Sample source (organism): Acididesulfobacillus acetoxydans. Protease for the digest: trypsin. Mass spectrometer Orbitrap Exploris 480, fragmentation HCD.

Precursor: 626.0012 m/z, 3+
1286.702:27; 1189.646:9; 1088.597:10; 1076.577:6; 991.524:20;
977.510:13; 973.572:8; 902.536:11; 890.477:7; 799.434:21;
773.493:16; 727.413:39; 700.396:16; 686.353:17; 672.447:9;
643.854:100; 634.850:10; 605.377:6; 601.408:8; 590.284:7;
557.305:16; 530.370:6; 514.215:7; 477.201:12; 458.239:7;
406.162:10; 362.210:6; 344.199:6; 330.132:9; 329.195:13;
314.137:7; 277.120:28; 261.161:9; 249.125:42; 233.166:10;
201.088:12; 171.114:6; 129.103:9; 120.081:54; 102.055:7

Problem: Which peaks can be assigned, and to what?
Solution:
643.854: y13^2
120.081: immonium F
249.125: a2
277.120: b2
1286.702: y13
700.396: y14^2
773.493: y8
201.088: int. EA
477.201: b4
902.536: y9
1088.597: y11
406.162: b3
634.850: y13-H2O^2
672.447: y7
129.103: y1-H2O
1189.646: y12
330.132: int. EEA
973.572: y10
601.408: y6
590.284: b5
314.137: int. PTD
514.215: int. PTDAE
102.055: immonium E
530.370: y5

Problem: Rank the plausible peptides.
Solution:
- FEEALPTDAETAAAALKK, 0.99
Probable co-eluting peptide: AIHALVEDQVLEVEPGR/3 at m/z 625.67, with y3 329.195, y4 458.239, y5 557.305, b6 605.377, y6 686.353, y7 799.434, b9 977.510, b10 1076.577